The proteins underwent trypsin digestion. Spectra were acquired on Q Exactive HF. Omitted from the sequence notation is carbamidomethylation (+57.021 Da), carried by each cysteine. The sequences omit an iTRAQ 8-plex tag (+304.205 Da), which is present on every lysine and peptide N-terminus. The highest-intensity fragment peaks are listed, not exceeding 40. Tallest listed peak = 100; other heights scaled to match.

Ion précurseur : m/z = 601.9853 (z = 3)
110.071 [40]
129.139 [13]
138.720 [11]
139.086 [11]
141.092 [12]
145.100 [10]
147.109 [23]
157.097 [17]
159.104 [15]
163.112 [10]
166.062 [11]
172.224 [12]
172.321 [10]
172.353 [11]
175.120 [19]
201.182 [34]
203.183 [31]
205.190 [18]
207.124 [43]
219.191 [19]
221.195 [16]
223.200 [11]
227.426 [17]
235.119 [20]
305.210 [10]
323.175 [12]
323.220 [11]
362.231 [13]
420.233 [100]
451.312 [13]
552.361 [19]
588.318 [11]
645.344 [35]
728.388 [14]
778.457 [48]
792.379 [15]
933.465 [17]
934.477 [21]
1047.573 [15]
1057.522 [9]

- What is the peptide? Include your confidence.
  1. DPAGM(ox)PHPETK (0.99)

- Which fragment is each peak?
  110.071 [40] [imm(H)]
129.139 [13] [none]
138.720 [11] [none]
139.086 [11] [none]
141.092 [12] [none]
145.100 [10] [none]
147.109 [23] [none]
157.097 [17] [none]
159.104 [15] [none]
163.112 [10] [none]
166.062 [11] [none]
172.224 [12] [none]
172.321 [10] [none]
172.353 [11] [none]
175.120 [19] [none]
201.182 [34] [none]
203.183 [31] [none]
205.190 [18] [none]
207.124 [43] [none]
219.191 [19] [none]
221.195 [16] [none]
223.200 [11] [none]
227.426 [17] [none]
235.119 [20] [none]
305.210 [10] [tag ion]
323.175 [12] [none]
323.220 [11] [none]
362.231 [13] [none]
420.233 [100] [b1]
451.312 [13] [y1]
552.361 [19] [y2]
588.318 [11] [b3]
645.344 [35] [b4]
728.388 [14] [none]
778.457 [48] [y4]
792.379 [15] [b5]
933.465 [17] [none]
934.477 [21] [none]
1047.573 [15] [none]
1057.522 [9] [none]